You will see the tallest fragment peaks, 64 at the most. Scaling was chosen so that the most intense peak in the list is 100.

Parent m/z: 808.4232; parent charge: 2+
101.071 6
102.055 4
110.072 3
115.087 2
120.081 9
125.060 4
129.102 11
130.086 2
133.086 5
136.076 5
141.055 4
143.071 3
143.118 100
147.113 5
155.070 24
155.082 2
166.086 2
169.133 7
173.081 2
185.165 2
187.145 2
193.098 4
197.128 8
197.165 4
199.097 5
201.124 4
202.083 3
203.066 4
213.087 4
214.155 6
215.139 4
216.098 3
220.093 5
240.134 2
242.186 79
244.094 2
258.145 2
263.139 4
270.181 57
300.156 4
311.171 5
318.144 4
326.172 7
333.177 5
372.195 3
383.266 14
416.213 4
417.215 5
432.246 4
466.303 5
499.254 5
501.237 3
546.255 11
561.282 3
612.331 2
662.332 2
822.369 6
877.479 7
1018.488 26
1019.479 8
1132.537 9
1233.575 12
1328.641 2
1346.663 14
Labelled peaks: 147.113 -> y1, 333.177 -> y3, 432.246 -> y4, 662.332 -> y6, 822.369 -> y7, 1018.488 -> y9, 1132.537 -> y10, 1233.575 -> y11, 1346.663 -> y12, 270.181 -> b2, 383.266 -> b3, 129.102 -> y1-18, 130.086 -> y1-17, 258.145 -> y2-18, 501.237 -> y9-17^2, 1328.641 -> y12-18, 466.303 -> b4-18, 143.118 -> a1, 242.186 -> a2, 169.133 -> internal PV-28, 187.145 -> internal LT-28, 197.128 -> internal PV, 215.139 -> internal LT, 216.098 -> internal TN, 311.171 -> internal NPV, 102.055 -> immonium E
Ranked matches:
* (cam)-IVLTNPVC(cam)TEVGEK (70%)
Neutral mass: 1614.832 Da

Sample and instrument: Source species: Homo sapiens. Proteolysis: trypsin. Spectra were acquired by HCD fragmentation; the instrument was Q Exactive.